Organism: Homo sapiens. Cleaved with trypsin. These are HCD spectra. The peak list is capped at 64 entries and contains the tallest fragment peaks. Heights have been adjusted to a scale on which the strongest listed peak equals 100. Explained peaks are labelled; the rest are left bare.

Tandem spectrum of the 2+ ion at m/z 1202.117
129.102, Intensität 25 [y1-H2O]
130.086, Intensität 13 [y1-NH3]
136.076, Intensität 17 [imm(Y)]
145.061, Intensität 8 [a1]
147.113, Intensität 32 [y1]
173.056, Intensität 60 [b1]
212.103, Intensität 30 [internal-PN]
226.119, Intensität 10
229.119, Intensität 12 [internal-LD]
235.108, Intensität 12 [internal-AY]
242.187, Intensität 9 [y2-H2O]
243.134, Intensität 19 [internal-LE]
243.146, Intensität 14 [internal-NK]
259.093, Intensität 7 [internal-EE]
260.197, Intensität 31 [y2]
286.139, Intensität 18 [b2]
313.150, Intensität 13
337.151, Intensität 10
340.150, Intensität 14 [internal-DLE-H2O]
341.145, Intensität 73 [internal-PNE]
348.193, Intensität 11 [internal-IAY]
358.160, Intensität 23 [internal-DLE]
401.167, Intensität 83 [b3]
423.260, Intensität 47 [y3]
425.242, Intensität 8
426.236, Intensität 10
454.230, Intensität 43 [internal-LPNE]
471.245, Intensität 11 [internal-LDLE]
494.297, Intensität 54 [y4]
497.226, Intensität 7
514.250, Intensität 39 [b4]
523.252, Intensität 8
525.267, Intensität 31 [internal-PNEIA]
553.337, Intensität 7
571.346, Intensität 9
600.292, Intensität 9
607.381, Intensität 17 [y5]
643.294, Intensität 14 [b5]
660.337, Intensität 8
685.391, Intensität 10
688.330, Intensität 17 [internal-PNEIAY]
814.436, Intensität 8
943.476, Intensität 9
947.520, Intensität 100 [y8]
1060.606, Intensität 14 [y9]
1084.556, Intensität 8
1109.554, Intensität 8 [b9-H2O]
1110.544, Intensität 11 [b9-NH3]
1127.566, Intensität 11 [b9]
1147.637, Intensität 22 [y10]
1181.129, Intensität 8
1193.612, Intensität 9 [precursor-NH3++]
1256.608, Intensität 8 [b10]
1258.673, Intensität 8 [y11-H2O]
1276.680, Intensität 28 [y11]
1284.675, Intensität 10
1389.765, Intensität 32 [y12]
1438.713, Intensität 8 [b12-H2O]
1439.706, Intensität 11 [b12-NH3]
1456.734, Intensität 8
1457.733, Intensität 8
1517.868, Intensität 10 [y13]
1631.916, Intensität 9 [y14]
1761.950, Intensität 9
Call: [Carbamyl]-ELDLEENKLESLPNEIAYLK
Probability correct: 99%
Matched intensity: 86%
Cleavages seen: 17 of 19
Protein match: Leucine-rich repeat protein SHOC-2 (SHOC2, Q9UQ13)
Taxon: Homo sapiens
Residues whose order the peaks leave open: P13-E15